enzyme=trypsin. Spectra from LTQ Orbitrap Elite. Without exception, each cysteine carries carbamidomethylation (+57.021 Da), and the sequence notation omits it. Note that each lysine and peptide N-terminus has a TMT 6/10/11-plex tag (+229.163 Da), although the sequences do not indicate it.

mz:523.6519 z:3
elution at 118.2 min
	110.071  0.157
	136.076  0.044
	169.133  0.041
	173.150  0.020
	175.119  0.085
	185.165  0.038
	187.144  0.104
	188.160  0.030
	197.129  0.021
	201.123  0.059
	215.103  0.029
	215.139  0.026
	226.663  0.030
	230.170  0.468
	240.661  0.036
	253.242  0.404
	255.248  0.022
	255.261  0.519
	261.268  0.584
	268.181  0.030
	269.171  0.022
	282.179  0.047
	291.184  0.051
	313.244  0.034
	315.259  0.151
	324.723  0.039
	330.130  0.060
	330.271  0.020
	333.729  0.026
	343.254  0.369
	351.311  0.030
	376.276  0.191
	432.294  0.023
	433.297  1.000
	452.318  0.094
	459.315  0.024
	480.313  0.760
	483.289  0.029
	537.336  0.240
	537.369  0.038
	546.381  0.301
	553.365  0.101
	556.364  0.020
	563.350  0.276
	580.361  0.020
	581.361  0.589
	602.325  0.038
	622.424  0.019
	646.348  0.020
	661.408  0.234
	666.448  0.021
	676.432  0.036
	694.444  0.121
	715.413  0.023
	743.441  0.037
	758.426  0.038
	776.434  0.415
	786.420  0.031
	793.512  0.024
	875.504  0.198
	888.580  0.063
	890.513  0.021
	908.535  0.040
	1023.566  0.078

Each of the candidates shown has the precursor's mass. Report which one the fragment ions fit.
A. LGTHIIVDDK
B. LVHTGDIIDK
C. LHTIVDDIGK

Option C: LHTIVDDIGK.

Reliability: 0.99
Labelled peaks: 376.276 = y1, 433.297 = y2, 546.381 = y3, 661.408 = y4, 776.434 = y5, 875.504 = y6, 343.254 = b1, 480.313 = b2, 240.661 = b2 2+, 581.361 = b3, 291.184 = b3 2+, 694.444 = b4, 793.512 = b5, 908.535 = b6, 1023.566 = b7, 758.426 = y5-H2O, 563.350 = b3-H2O, 282.179 = b3-H2O 2+, 676.432 = b4-H2O, 315.259 = a1, 452.318 = a2, 553.365 = a3, 666.448 = a4, 187.144 = internal-TI-CO, 197.129 = internal-TI-H2O, 215.103 = internal-VD, 215.139 = internal-TI, 330.130 = internal-VDD, 110.071 = imm. H, 230.170 = cleaved tag